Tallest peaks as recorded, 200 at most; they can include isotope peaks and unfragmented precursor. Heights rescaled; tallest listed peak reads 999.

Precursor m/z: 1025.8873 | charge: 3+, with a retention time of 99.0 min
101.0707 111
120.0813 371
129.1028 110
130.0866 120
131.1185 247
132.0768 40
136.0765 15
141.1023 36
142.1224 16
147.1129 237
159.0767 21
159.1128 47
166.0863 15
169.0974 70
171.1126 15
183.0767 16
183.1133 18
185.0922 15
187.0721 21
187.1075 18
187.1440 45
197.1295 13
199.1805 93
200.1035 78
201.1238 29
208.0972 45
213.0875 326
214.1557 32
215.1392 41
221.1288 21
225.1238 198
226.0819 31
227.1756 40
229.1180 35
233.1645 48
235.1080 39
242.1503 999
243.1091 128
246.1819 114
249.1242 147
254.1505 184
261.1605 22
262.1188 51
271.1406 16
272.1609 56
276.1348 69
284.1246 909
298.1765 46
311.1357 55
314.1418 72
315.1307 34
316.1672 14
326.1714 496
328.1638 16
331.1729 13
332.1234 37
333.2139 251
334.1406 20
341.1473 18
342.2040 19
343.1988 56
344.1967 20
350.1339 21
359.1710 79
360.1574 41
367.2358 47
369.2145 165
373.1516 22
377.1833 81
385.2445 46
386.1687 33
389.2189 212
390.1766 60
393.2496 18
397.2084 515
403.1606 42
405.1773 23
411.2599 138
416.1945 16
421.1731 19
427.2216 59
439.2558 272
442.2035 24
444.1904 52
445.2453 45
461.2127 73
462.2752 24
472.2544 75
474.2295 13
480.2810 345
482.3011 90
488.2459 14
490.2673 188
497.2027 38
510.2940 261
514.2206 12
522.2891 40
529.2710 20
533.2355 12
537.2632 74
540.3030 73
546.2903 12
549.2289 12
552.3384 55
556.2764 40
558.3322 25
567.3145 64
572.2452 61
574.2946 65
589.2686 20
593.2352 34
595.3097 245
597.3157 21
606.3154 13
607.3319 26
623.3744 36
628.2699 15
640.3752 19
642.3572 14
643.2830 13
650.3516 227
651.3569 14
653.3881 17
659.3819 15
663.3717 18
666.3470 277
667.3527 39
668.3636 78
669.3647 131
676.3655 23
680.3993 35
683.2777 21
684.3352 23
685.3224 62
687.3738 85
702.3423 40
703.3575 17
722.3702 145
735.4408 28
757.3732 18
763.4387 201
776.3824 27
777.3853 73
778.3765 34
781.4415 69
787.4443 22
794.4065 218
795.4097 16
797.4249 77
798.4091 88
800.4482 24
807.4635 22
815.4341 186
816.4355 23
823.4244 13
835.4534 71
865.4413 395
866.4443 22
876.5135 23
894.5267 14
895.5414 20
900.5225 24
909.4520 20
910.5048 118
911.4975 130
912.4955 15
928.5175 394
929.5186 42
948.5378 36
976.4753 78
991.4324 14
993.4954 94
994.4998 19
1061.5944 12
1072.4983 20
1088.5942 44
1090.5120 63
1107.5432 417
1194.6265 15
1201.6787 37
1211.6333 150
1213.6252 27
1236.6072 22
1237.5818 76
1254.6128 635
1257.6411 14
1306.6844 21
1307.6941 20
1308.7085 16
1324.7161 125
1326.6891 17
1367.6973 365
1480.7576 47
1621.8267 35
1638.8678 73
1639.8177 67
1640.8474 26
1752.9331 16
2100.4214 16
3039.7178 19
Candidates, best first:
- IQFTPDLLPADLIGTLIFNQAQADFSVK, 99%
PTMs: none
Elemental formula: C143H223N33O42
Calculated monoisotopic mass: 3074.6328 Da
Matched intensity: 75%
Cleavages seen: 20 of 27
Order not fixed by the main ion series: I1-Q2, P5-D6, P9-D11, I13-L16
Explained peaks: 101.0707 [Q immonium]; 120.0813 [F immonium]; 129.1028 [y1-18]; 130.0866 [y1-17]; 141.1023 [internal-PA-28]; 147.1129 [y1]; 159.0767 [internal-GT]; 159.1128 [internal-SV-28]; 169.0974 [internal-PA]; 171.1126 [internal-IG]; 185.0922 [internal-PD-28]; 187.0721 [internal-AD]; 187.1075 [internal-SV]; 187.1440 [internal-TL-28]; 197.1295 [internal-TL-18]; 199.1805 [internal-LL-28]; 200.1035 [internal-QA]; 201.1238 [internal-DL-28]; 213.0875 [internal-PD]; 214.1557 [a2]; 215.1392 [internal-TL]; 221.1288 [internal-FT-28]; 225.1238 [b2-17]; 227.1756 [internal-LL]; 229.1180 [internal-DL]; 233.1645 [internal-IF-28]; 235.1080 [internal-FS]; 242.1503 [b2]; 243.1091 [internal-NQ]; 246.1819 [y2]; 249.1242 [internal-FT]; 254.1505 [internal-IGT-18]; 261.1605 [internal-IF]; 262.1188 [internal-FN]; 271.1406 [internal-AQA]; 272.1609 [internal-IGT]; 276.1348 [internal-QF]; 284.1246 [internal-PAD]; 315.1307 [internal-QAD]; 326.1714 [internal-PDL]; 328.1638 [internal-QAQ]; 332.1234 [internal-DFS-18]; 333.2139 [y3]; 334.1406 [internal-ADF]; 342.2040 [internal-DLL]; 350.1339 [internal-DFS]; 359.1710 [internal-QFT-18]; 377.1833 [internal-QFT]; 385.2445 [internal-LIGT]; 386.1687 [internal-AQAD]; 389.2189 [b3]; 390.1766 [internal-FNQ]; 397.2084 [internal-LPAD]; 421.1731 [internal-ADFS]; 427.2216 [internal-TPDL]; 439.2558 [internal-PDLL]; 442.2035 [internal-NQAQ]; 461.2127 [internal-FNQA]; 462.2752 [y4-18]; 472.2544 [b4-18]; 480.2810 [y4]; 488.2459 [y9-18(2+)]; 490.2673 [b4]; 510.2940 [internal-PADLI]; 567.3145 [internal-PADLIG]; 595.3097 [y5]; 666.3470 [y6]; 667.3527 [y6 13C]; 684.3352 [b6-18]; 685.3224 [b6-17]; 702.3423 [b6]; 777.3853 [y7-17]; 794.4065 [y7]; 795.4097 [y7 13C]; 797.4249 [b7-18]; 798.4091 [b7-17]; 815.4341 [b7]; 816.4355 [b7 13C]; 865.4413 [y8]; 866.4443 [y8 13C]; 900.5225 [a8]; 910.5048 [b8-18]; 911.4975 [b8-17]; 912.4955 [b8-17 13C]; 928.5175 [b8]; 929.5186 [b8 13C]; 976.4753 [y9-17]; 993.4954 [y9]; 994.4998 [y9 13C]; 1090.5120 [y10-17]; 1107.5432 [y10]; 1211.6333 [b11]; 1236.6072 [y11-18]; 1237.5818 [y11-17]; 1254.6128 [y11]; 1324.7161 [b12]; 1367.6973 [y12]; 1621.8267 [y15-17]

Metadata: Digestion was done with trypsin. The instrument in this experiment was Q Exactive.